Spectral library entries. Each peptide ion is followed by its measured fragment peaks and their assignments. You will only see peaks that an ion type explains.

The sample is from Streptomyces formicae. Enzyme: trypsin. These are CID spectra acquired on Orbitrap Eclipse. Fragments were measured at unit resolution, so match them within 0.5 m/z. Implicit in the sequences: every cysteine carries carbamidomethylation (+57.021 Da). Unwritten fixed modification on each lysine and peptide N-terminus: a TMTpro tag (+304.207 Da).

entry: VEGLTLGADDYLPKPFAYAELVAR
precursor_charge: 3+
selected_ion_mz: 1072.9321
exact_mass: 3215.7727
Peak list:
404.3(11%) b1
458.3(7%) y4
533.3(10%) b2
590.4(11%) b3
703.5(25%) b4
704.4(7%) b4 M+1
786.5(12%) b5-H2O
804.5(26%) b5
805.5(11%) b5 M+1
833.5(100%) y12(2+)
890.1(26%) y13(2+)
892.6(6%) y8
899.6(11%) b6-H2O
917.6(27%) b6
918.6(12%) b6 M+1
971.6(42%) y14(2+)
974.6(12%) b7
975.4(6%) b7 M+1
1029.0(30%) y15(2+)
1041.1(36%) b14(2+)
1045.6(12%) b8
1136.7(72%) y10
1137.7(61%) y10 M+1
1150.6(7%) y18(2+)
1160.7(39%) b9
1161.7(23%) b9 M+1
1207.7(13%) y19(2+)
1258.2(14%) y20(2+)
1275.7(59%) b10
1276.7(44%) b10 M+1
1407.7(31%) y23(2+)
1438.7(26%) b11
1439.7(22%) b11 M+1
1551.9(57%) b12
1552.8(49%) b12 M+1
1666.0(69%) y12
Match confidence: near certain, 99%

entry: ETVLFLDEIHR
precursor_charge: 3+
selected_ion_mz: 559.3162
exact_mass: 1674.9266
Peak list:
175.1(9%) y1
312.2(12%) y2
335.1(10%) y5(2+)
391.7(18%) y6(2+)
425.3(16%) y3
426.2(6%) y3 M+1
447.7(27%) b5(2+)
465.3(35%) y7(2+)
504.3(12%) b6(2+)
521.8(23%) y8(2+)
535.3(12%) b2
554.2(13%) y4
616.4(8%) b3-H2O
634.4(78%) b3
635.3(14%) b3 M+1
669.4(87%) y5
670.4(19%) y5 M+1
747.5(100%) b4
748.4(29%) b4 M+1
751.5(33%) b10(2+)
782.5(51%) y6
783.5(14%) y6 M+1
894.5(44%) b5
895.5(15%) b5 M+1
929.5(43%) y7
930.4(12%) y7 M+1
1042.5(6%) y8
Match confidence: near certain, 99%